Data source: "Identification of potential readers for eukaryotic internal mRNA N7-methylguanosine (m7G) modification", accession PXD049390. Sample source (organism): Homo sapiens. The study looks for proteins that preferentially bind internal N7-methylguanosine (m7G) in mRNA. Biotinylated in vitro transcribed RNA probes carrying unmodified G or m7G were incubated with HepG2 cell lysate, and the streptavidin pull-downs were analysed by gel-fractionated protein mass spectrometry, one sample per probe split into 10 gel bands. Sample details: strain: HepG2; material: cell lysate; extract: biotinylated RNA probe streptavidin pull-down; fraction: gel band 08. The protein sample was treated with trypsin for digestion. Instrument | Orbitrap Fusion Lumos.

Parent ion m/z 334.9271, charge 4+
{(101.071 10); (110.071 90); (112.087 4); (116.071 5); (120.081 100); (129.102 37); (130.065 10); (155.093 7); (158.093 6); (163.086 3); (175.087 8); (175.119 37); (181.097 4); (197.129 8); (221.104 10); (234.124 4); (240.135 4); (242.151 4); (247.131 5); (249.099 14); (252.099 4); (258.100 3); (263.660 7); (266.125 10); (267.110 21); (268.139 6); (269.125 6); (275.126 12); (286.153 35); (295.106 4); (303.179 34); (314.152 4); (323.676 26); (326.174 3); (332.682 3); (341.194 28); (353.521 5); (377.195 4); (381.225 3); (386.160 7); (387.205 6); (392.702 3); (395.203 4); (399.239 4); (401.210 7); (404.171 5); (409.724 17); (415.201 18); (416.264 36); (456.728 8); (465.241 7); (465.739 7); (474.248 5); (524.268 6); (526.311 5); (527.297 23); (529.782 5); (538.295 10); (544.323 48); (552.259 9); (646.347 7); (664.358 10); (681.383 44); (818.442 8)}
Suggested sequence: NFKEHHQLQR
ID confidence: high, 99%
Other candidates: -
Molecular formula: C58H89N21O16
Share of listed intensity explained: 75%
Cleavages seen: 8 of 9
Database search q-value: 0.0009
Protein match: Dehydrogenase/reductase SDR family member 2, mitochondrial (DHRS2, Q13268)
Protein positions: 235-244
Neutral mass: 1335.679 Da
Residues whose order the peaks leave open: N1-F2
Fragment annotation: y1 175.119, y2 303.179, y3 416.264, y4 544.323, y5 681.383, y5^2 341.194, y6 818.442, y6^2 409.724, y7^2 474.248, y8^2 538.295, y1-NH3 158.093, y2-NH3 286.153, y3-NH3 399.239, y4-H2O 526.311, y4-NH3 527.297, y5-NH3 664.358, y5-NH3^2 332.682, y6-NH3^2 401.210, y7-H2O^2 465.241, y8-NH3^2 529.782, a2 234.124, QL internal 242.151, HH-CO internal 247.131, EH-H2O internal 249.099, HQ internal 266.125, EH internal 267.110, HH internal 275.126, KEH-H2O internal 377.195, EHH-H2O internal 386.160, KEH internal 395.203, EHH internal 404.171, immonium Q 101.071, immonium H 110.071, immonium R-NH3 112.087, immonium F 120.081, y7-H2O^2 isotope 465.739